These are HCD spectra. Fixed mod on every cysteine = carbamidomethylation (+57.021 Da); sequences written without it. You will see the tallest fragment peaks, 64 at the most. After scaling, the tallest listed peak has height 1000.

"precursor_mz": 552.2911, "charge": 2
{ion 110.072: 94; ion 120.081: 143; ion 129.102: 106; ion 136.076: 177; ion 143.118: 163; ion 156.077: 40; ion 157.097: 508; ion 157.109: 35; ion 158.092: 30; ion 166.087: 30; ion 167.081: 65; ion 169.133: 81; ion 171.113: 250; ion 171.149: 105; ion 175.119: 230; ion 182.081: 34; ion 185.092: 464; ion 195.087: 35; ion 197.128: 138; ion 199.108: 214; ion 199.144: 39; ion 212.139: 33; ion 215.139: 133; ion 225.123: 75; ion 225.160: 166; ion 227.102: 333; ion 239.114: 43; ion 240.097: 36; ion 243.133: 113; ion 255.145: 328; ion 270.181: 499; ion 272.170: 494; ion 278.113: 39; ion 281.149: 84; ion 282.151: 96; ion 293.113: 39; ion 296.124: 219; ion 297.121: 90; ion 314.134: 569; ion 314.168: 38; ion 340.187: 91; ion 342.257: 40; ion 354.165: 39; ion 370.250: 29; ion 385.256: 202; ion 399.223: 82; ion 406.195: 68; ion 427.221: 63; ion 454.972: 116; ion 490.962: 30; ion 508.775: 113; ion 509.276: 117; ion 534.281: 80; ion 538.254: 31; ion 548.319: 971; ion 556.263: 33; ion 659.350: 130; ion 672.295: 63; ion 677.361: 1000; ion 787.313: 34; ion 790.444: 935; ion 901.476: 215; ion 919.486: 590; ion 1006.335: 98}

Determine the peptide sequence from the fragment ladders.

Precursor record: m/z 552.2911 | charge 2+ | neutral mass 1102.568 Da.

The y ladder begins at 19.018 (water plus a proton) and is read from the C-terminus:
y1 175.119: +156.101 = R
y2 272.170: +97.051 = P
y3 385.256: +113.086 = L/I
y4 548.319: +163.063 = Y
y5 677.361: +129.042 = E
y6 790.444: +113.083 = L/I
y7 919.486: +129.042 = E
Mass difference, last y ion to MH+: 184.09 = tentatively P + S, order unknown

From the N-terminus, the b series, with one proton (1.007) as its origin:
b2 185.092: +184.085 = tentatively P + S, order unknown
b3 314.134: +129.042 = E
b4 427.221: +113.087 = L/I
b5 556.263: +129.042 = E

Result: <gap 184.085>ELEYLPR, incomplete where a mass is shown. L is written for L/I.

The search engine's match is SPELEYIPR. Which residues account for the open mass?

184.085: SP, 184.085 by calculation
Peptide mass: 1102.566 Da (calculated).

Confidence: 99%
What each peak is: 136.076 = immonium Y, 157.097 = a2, 157.109 = y1-H2O, 158.092 = y1-NH3, 167.081 = b2-H2O, 175.119 = y1, 185.092 = b2, 199.108 = internal-PE-CO, 215.139 = internal-EL-CO, 225.123 = internal-EL-H2O, 227.102 = internal-PE, 243.133 = internal-EL, 255.145 = y2-NH3, 272.170 = y2, 293.113 = internal-EY, 296.124 = b3-H2O, 314.134 = b3, 340.187 = internal-PEL, 385.256 = y3, 399.223 = a4, 406.195 = internal-LEY, 427.221 = b4, 508.775 = y8^2, 509.276 = y8^2 M+1, 538.254 = b5-H2O, 548.319 = y4, 556.263 = b5, 659.350 = y5-H2O, 677.361 = y5, 790.444 = y6, 901.476 = y7-H2O, 919.486 = y7